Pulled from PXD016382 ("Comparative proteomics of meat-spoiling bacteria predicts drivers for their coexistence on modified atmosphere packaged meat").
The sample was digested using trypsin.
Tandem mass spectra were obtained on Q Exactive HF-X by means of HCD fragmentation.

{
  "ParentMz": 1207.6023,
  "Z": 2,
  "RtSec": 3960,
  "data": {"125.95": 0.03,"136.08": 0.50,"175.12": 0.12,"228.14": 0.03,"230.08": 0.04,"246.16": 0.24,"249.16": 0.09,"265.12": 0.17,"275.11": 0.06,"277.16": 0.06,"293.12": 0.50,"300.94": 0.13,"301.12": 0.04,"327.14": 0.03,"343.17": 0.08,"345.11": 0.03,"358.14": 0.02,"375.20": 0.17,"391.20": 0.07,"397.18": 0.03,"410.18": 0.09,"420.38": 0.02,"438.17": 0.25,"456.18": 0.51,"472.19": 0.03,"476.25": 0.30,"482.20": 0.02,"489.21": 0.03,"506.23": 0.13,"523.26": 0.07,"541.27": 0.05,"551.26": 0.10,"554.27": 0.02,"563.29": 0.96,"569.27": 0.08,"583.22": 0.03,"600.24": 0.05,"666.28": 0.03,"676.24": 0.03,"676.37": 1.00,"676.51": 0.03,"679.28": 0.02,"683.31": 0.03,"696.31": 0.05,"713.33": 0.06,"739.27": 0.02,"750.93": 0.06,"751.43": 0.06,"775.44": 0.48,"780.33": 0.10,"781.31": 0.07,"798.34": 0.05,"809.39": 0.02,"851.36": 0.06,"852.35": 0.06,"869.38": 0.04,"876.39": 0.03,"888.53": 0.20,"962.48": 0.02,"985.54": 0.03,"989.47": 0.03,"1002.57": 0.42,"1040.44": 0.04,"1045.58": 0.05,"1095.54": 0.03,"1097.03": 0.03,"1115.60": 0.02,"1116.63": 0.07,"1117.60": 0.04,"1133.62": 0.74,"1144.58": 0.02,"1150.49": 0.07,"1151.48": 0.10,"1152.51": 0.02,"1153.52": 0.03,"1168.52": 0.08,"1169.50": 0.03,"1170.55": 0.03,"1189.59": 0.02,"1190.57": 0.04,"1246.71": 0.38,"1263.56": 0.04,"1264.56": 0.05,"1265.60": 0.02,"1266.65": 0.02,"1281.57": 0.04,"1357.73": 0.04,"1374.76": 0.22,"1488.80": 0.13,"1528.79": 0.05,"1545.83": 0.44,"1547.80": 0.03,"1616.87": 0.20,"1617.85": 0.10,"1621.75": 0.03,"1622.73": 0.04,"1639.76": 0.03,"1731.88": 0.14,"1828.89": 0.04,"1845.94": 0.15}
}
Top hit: EYYINDAGNQIMNLVLSTEAR (prob. 99%)
Mods: none
Elemental formula: C104H164N28O36S
Precursor error: +13.1 ppm
Matched intensity: 86%
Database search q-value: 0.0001
Source protein: Arginine--tRNA ligase (argS, A0A2X0RJB0)
Precursor neutral mass: 2413.190 Da
Residues the ladder does not order: E1-Y2
Annotation: y1 (175.12), y2 (246.16), y3 (375.20), y4 (476.25), y5 (563.29), y6 (676.37), y7 (775.44), y8 (888.53), y9 (1002.57), y10 (1133.62), y11 (1246.71), y12 (1374.76), y13 (1488.80), y14 (1545.83), y15 (1616.87), y16 (1731.88), y17 (1845.94), b2 (293.12), b3 (456.18), b4 (569.27), b5 (683.31), b6 (798.34), b7 (869.38), b9 (1040.44), b10 (1168.52), b14 (1639.76), y9-NH3 (985.54), y10-H2O (1115.60), y12-NH3 (1357.73), y14-NH3 (1528.79), y17-NH3 (1828.89), b2-H2O (275.11), b3-H2O (438.17), b4-H2O (551.26), b5-NH3 (666.28), b6-H2O (780.33), b6-NH3 (781.31), b7-H2O (851.36), b7-NH3 (852.35), b10-H2O (1150.49), b10-NH3 (1151.48), b11-NH3 (1264.56), b14-H2O (1621.75), b14-NH3 (1622.73), a2 (265.12), a4 (541.27), int(IN) (228.14), int(ND) (230.08), int(YI-CO) (249.16), int(YI) (277.16), int(NDA) (301.12), int(YY) (327.14), int(IND) (343.17), int(NDAG) (358.14), int(YIN) (391.20), int(YIND) (506.23), int(YYIN) (554.27), immonium Y (136.08)